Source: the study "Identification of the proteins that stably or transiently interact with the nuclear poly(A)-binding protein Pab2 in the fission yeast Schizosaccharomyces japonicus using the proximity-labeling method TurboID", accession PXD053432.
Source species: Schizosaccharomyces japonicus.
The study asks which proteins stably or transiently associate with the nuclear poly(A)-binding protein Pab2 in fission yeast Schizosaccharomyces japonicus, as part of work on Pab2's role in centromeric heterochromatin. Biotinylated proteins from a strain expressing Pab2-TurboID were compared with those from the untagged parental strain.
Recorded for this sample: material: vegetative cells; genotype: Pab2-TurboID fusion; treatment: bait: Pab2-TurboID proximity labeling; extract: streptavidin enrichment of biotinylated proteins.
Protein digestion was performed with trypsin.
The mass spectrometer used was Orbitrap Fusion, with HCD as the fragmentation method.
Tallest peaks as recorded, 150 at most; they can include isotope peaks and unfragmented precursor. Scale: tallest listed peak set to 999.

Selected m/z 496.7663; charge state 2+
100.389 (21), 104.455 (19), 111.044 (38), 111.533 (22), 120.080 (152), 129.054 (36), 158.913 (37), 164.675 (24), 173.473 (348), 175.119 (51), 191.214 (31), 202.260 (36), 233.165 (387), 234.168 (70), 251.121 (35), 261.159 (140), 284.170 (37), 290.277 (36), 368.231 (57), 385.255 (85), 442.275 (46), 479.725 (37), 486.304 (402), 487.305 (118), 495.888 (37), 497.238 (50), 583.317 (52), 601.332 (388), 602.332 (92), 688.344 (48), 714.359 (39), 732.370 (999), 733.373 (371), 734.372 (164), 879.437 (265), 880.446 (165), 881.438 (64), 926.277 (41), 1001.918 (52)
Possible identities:
1. LFMDTPLR - 99%
Modified residues: none
Calculated monoisotopic mass: 991.5161 Da
Backbone bonds with an ion: 6 of 7
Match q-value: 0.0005
Source protein: Aldose reductase YakC (yak3, B6JUU4)
Species: Schizosaccharomyces japonicus
Observed mass: 991.518 Da
Marked peaks: 120.080: Imm-F, 175.119: y1, 233.165: a2, 234.168: a2 M+1, 261.159: b2, 368.231: y3-NH3, 385.255: y3, 486.304: y4, 487.305: y4 M+1, 583.317: y5-H2O, 601.332: y5, 602.332: y5 M+1, 714.359: y6-H2O, 732.370: y6, 733.373: y6 M+1, 734.372: y6 M+2, 879.437: y7, 880.446: y7 M+1